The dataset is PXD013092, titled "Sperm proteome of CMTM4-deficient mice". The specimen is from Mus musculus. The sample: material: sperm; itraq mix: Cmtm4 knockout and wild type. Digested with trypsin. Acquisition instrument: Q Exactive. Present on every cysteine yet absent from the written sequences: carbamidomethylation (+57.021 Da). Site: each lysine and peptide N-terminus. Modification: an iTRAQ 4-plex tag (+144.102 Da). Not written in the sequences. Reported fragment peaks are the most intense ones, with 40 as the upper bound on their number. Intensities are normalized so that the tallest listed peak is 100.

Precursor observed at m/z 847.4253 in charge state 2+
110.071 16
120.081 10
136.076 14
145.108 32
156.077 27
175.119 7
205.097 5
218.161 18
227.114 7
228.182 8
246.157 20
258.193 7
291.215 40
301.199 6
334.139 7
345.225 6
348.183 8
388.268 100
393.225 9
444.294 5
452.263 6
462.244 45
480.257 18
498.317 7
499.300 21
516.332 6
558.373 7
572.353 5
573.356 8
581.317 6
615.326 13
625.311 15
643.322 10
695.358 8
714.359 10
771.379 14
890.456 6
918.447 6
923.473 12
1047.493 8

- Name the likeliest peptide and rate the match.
  TFSYAGFEMQPK
Confidence in the match: 99%

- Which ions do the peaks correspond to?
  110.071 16 unknown
120.081 10 imm(F)
136.076 14 imm(Y)
145.108 32 whole tag
156.077 27 unknown
175.119 7 unknown
205.097 5 int. GF
218.161 18 a1
227.114 7 unknown
228.182 8 unknown
246.157 20 b1
258.193 7 unknown
291.215 40 y1
301.199 6 unknown
334.139 7 int. GFE
345.225 6 unknown
348.183 8 unknown
388.268 100 y2
393.225 9 b2
444.294 5 unknown
452.263 6 a3
462.244 45 y6(2+)
480.257 18 b3
498.317 7 y3-18
499.300 21 y3-17
516.332 6 y3
558.373 7 unknown
572.353 5 unknown
573.356 8 unknown
581.317 6 unknown
615.326 13 a4
625.311 15 b4-18
643.322 10 b4
695.358 8 unknown
714.359 10 b5
771.379 14 b6
890.456 6 a7
918.447 6 b7
923.473 12 y6
1047.493 8 b8

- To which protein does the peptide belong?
  T-complex protein 1 subunit eta (Cct7, P80313), residues 219 to 230.